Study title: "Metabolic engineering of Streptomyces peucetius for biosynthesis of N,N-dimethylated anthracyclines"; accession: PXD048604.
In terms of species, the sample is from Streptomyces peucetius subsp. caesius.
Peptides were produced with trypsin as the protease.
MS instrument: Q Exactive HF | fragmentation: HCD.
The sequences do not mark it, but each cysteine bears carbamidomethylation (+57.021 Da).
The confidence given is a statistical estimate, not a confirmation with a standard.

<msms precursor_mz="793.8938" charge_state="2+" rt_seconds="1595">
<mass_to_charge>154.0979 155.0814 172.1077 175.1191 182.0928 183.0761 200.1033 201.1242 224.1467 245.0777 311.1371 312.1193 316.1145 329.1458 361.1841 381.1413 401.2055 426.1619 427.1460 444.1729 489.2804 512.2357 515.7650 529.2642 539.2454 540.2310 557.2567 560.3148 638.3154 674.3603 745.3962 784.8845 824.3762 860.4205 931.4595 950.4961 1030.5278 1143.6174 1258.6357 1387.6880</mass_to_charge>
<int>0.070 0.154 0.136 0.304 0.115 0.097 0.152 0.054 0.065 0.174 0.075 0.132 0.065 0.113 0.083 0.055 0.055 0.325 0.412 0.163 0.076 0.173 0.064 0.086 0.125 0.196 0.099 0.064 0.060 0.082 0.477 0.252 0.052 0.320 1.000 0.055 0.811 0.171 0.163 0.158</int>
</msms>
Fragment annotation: y1 at 175.1191 | y3 at 361.1841 | y4 at 489.2804 | y5 at 560.3148 | y6 at 674.3603 | y7 at 745.3962 | y8 at 860.4205 | y9 at 931.4595 | y10 at 1030.5278 | y10^2 at 515.7650 | y11 at 1143.6174 | y12 at 1258.6357 | y13 at 1387.6880 | b2 at 200.1033 | b3 at 329.1458 | b4 at 444.1729 | b5 at 557.2567 | b2-H2O at 182.0928 | b2-NH3 at 183.0761 | b3-H2O at 311.1371 | b3-NH3 at 312.1193 | b4-H2O at 426.1619 | b4-NH3 at 427.1460 | b5-H2O at 539.2454 | b5-NH3 at 540.2310 | b6-H2O at 638.3154 | b8-H2O at 824.3762 | a2 at 172.1077 | a5 at 529.2642 | precursor-H2O^2 at 784.8845 | internal ED at 245.0777 | internal AED at 316.1145
Rank 1: QAEDIVADANAKADR, probability 0.99
Modifications: none
Chemical formula: C64H107N21O26
Bonds covered: 12 of 14
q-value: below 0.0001
Taxon: Streptomyces peucetius
Precursor neutral mass: 1585.773 Da